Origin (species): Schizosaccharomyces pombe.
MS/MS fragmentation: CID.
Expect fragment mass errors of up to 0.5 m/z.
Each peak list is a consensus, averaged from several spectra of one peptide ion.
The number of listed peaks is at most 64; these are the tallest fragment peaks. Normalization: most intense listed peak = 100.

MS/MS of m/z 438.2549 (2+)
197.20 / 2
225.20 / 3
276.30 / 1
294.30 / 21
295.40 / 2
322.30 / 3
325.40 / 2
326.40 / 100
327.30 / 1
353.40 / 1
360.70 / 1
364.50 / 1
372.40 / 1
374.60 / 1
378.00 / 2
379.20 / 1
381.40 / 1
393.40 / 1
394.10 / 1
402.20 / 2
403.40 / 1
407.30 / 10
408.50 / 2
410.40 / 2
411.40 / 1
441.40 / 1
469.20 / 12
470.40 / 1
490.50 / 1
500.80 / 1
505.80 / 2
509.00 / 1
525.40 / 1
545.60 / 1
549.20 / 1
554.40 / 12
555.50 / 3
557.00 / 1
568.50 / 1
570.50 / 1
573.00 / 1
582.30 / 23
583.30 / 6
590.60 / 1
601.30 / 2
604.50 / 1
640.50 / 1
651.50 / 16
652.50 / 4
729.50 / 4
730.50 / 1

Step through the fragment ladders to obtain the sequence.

The precursor ion at m/z 438.2549 carries charge 2+, so its neutral mass is 874.495 Da.

y ions: C-terminus first, starting mass water plus a proton (19.018):
y? 407.30: +388.28 = a gap (residues unknown)
y? 554.40: +147.10 = F
y? 651.50: +97.10 = P
Delta (MH+ - last y): 224.00 = maybe H + S; order not shown

b series (read from the N-terminus; start 1.007, a proton):
b2 225.20: +224.19 = maybe H + S; order not shown
b3 322.30: +97.10 = P
b4 469.20: +146.90 = F
b5 582.30: +113.10 = L/I
b6 729.50: +147.20 = F
What remains between the final b ion and the whole peptide (MH+, less water)? 127.99 = K/Q

Combined: [gap 224.19]PFLF(K/Q). These steps give only the mass of each gap. Mass does not tell L from I, so L stands for either.

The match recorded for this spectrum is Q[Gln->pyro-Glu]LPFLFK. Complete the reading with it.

The gap of 224.19 is Q[Gln->pyro-Glu]L, calculated 224.116.
Whole peptide: calculated 874.495 Da, measured 874.495.

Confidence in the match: 98%
Ion assignments: 326.40 = y5++ | 582.30 = b5+ | 294.30 = y2+ or a3+ | 651.50 = y5+ | 554.40 = y4+ | 469.20 = b4+ | 407.30 = y3+ | 583.30 = b5+ 13C | 652.50 = y5+ 13C | 729.50 = b6+ | 322.30 = b3+ | 555.50 = y4+ 13C | 225.20 = b2+ | 197.20 = a2+ | 470.40 = b4+ 13C | 730.50 = b6+ 13C